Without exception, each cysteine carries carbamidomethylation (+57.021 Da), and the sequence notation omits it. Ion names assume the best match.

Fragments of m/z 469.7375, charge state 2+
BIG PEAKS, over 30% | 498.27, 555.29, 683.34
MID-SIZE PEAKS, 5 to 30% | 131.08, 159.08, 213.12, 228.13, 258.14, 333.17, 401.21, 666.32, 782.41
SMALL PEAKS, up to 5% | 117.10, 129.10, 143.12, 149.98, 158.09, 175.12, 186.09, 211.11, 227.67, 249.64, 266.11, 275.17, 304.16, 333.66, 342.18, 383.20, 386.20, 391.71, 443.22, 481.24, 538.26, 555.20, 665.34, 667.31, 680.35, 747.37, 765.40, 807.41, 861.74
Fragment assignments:
  555.29 y5
  159.08 b2
  131.08 a2
  175.12 y1
  481.24 b6
  538.26 y5-NH3
  158.09 y1-NH3
Sequence: ASGAPPPEGR, tentative; else HGLTEPER, speculative

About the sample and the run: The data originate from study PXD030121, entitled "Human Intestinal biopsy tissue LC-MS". Organism: Homo sapiens. Conditions of this sample: material: colon biopsy tissue; clinical group: severe ulcerative colitis; treatment: none (no infliximab history). Cleavage enzyme: trypsin. Instrument used: Orbitrap Exploris 480. Fragmentation used: HCD.